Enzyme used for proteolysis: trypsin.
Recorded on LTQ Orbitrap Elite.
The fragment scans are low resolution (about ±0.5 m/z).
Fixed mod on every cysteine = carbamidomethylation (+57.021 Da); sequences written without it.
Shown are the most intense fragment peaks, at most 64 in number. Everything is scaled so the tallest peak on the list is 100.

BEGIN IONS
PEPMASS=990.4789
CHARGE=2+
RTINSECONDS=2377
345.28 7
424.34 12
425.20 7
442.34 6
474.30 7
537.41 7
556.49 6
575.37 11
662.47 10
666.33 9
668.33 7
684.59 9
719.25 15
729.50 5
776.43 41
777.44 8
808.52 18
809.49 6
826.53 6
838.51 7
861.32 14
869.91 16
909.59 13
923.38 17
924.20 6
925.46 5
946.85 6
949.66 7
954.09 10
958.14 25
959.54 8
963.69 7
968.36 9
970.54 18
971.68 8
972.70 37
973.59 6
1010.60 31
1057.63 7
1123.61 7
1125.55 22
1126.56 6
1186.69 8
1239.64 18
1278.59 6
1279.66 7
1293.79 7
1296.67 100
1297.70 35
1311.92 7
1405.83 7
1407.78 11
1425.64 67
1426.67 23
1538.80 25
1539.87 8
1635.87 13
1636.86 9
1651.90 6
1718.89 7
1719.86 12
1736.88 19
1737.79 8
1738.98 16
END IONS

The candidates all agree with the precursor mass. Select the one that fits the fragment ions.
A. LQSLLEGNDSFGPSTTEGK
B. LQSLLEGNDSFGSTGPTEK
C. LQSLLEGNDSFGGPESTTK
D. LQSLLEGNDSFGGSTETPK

LQSLLEGNDSFGGSTETPK (D). How many b and y ions match? 17 for A, 18 for B, 18 for C and 24 for D.

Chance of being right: 0.99
Ion assignments: y3 = 345.28, y4 = 474.30, y5 = 575.37, y6 = 662.47, y7 = 719.25, y8 = 776.43, y9 = 923.38, y10 = 1010.60, y11 = 1125.55, y12 = 1239.64, y13 = 1296.67, y14 = 1425.64, y15 = 1538.80, y16 = 1651.90, y16^2 = 826.53, y17 = 1738.98, y17^2 = 869.91, b4 = 442.34, b6 = 684.59, b9 = 970.54, b10 = 1057.63, b14 = 1405.83, b16 = 1635.87, b17 = 1736.88, y13-H2O = 1278.59, y13-NH3 = 1279.66, b4-H2O = 424.34, b5-H2O = 537.41, b6-H2O = 666.33, b8-NH3 = 838.51, b11-H2O = 1186.69, b17-H2O = 1718.89, b17-NH3 = 1719.86, y8 M+1 = 777.44, y9 M+1 = 924.20, b9 M+1 = 971.68, y11 M+1 = 1126.56, y13 M+1 = 1297.70, y14 M+1 = 1426.67, y15 M+1 = 1539.87, b16 M+1 = 1636.86, b17 M+1 = 1737.79